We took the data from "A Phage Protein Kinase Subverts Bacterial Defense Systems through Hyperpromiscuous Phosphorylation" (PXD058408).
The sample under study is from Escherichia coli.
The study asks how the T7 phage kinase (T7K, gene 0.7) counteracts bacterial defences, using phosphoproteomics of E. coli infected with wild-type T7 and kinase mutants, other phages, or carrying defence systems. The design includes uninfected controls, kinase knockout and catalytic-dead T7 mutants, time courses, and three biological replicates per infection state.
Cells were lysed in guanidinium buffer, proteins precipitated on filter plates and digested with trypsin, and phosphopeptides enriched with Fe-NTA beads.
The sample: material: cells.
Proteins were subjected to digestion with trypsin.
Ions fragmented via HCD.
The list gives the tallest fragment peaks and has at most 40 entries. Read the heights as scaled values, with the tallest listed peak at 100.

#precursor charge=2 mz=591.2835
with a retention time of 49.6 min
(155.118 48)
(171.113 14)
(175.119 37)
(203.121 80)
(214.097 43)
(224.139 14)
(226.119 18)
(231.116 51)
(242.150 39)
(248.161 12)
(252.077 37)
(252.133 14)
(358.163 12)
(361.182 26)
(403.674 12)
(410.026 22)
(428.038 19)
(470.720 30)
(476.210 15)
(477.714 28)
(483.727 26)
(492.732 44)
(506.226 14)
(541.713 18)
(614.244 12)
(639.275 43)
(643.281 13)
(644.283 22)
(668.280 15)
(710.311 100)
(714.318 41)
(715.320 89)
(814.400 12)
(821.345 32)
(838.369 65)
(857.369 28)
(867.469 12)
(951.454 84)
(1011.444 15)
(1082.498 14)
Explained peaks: {"175.119": "y1 +R", "361.182": "y3 +EG", "476.210": "y4 +D", "639.275": "y5 +Y", "710.311": "y6 +A", "838.369": "y7 +Q", "951.454": "y8 +L", "1082.498": "y9 +M", "231.116": "b2 +VM", "821.345": "y7-NH3", "203.121": "a2", "242.150": "LQ internal"}
What it could be: {"VMLQAYDEGR": "very high, 99%"}
Molecular formula: C50H80N14O17S; Calculated monoisotopic mass: 1180.5547 Da; Mass error: -1.9 ppm; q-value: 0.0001; Protein: ATP synthase gamma chain (atpG, P0ABA8); Position in protein: 155-164; Observed mass: 1180.552 Da; Order not fixed by the main ion series: E8-G9